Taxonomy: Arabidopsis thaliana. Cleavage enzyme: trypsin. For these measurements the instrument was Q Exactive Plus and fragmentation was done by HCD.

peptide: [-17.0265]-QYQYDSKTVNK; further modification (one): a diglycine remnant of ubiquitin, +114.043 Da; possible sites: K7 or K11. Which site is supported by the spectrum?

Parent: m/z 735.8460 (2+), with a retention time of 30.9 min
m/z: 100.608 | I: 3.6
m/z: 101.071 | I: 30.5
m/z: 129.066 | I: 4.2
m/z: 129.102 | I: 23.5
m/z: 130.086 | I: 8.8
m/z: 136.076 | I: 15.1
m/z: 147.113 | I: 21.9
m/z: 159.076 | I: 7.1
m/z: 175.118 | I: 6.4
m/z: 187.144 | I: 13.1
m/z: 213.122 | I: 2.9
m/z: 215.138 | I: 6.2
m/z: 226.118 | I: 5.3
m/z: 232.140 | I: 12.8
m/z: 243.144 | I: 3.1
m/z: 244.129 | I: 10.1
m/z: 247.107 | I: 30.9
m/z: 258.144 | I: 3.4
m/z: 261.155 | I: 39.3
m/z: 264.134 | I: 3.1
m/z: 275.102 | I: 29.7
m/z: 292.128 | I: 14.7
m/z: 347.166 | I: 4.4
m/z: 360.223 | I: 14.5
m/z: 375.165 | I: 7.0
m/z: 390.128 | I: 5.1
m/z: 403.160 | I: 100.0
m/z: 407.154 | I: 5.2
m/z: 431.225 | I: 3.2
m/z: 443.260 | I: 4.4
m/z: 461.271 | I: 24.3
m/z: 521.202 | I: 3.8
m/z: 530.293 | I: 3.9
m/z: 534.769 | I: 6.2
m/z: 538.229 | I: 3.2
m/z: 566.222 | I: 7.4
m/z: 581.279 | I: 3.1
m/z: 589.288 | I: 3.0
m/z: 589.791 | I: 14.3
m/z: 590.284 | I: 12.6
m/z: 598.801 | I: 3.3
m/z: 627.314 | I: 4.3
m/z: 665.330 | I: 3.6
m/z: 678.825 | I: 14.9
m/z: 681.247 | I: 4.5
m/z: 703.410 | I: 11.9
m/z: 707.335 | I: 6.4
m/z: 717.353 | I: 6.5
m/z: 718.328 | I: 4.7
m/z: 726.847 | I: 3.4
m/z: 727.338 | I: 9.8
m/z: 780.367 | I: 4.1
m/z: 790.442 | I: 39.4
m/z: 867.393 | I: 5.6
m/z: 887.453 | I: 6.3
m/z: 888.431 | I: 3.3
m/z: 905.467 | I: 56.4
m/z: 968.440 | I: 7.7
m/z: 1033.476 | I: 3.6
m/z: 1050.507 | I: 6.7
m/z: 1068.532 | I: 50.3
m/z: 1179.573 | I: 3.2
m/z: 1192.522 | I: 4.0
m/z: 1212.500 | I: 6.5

The modification must be on K7, not on K11, to fit y1+ at 147.113, y3+ at 360.223 and y4+ at 461.271. Site: K7. Peptide: [-17.0265]-QYQYDSK[+114.0429]TVNK.

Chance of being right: 99%
Peak assignments:
mz,ion
101.071,imm. Q
129.102,y1-H2O+
130.086,y1-NH3+
136.076,imm. Y
147.113,y1+
243.144,y2-H2O+
244.129,y2-NH3+
247.107,a2+
261.155,y2+
264.134,int YQ-CO
275.102,b2+
292.128,int YQ
360.223,y3+
375.165,a3+
403.160,b3+
407.154,int QYD
431.225,int SK[+114.0429]T
443.260,y4-H2O+
461.271,y4+
530.293,int SK[+114.0429]TV
534.769,y8++
538.229,a4+
566.222,b4+
589.791,y9-H2O++
590.284,y9-NH3++
598.801,y9++
681.247,b5+
703.410,y5+
726.847,p-H2O++
727.338,p-NH3++
790.442,y6+
887.453,y7-H2O+
905.467,y7+
1068.532,y8+
1179.573,y9-NH3+
1192.522,b9-H2O+